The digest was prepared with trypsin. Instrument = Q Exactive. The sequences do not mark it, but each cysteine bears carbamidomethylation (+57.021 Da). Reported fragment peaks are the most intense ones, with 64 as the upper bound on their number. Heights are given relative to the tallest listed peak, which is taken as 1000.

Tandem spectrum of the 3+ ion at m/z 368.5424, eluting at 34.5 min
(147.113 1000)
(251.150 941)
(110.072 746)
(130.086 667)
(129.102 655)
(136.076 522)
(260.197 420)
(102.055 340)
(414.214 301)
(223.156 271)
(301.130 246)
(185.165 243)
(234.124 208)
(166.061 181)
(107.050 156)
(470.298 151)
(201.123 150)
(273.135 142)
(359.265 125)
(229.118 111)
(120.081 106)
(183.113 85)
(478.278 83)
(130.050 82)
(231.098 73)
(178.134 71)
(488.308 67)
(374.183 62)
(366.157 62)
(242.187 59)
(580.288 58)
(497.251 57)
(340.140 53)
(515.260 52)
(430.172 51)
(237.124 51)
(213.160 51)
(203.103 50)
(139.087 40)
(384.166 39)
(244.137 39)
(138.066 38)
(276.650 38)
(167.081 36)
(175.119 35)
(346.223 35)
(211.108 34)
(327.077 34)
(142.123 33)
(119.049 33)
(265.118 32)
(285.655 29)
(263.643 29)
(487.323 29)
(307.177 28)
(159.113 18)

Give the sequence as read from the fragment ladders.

The precursor is at m/z 368.5424, its charge is 3+, and its neutral mass is 1102.605 Da.

For the y series, read from the C-terminus and start from water plus a proton (19.018):
y1 147.113: +128.095 = K
y2 260.197: +113.084 = L/I
y3 359.265: +99.068 = V
y4 488.308: +129.043 = E
Last y -> MH+ (whole peptide): 615.30 = unidentified residues

b ladder, starting at 1.007 for a proton, read from the N-terminus:
b2 251.150: +250.143 = perhaps H + L/I (order unknown)
b3 414.214: +163.064 = Y
b4 515.260: +101.046 = T

The complement of y 488.308 lies 101.05 from b 515.260: T

Combined: [250.143]YTTEVLK. These steps give only the mass of each gap. L = Leu or Ile.

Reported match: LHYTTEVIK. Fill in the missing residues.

250.143 = LH (calculated 250.143)
The whole peptide comes to 1102.602 Da, against 1102.605 measured.

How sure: 99%
Matched peaks:
147.113: y1+
260.197: y2+
359.265: y3+
488.308: y4+
251.150: b2+
414.214: b3+
515.260: b4+
129.102: y1-H2O+
130.086: y1-NH3+
242.187: y2-H2O+
470.298: y4-H2O+
497.251: b4-H2O+
223.156: a2+
185.165: VI-CO internal
201.123: EV-CO internal
203.103: TT internal
211.108: EV-H2O internal
213.160: VI internal
229.118: EV internal
231.098: TE internal
237.124: YT-CO internal
265.118: YT internal
273.135: HY-CO internal
301.130: HY internal
102.055: imm(E)
110.072: imm(H)
136.076: imm(Y)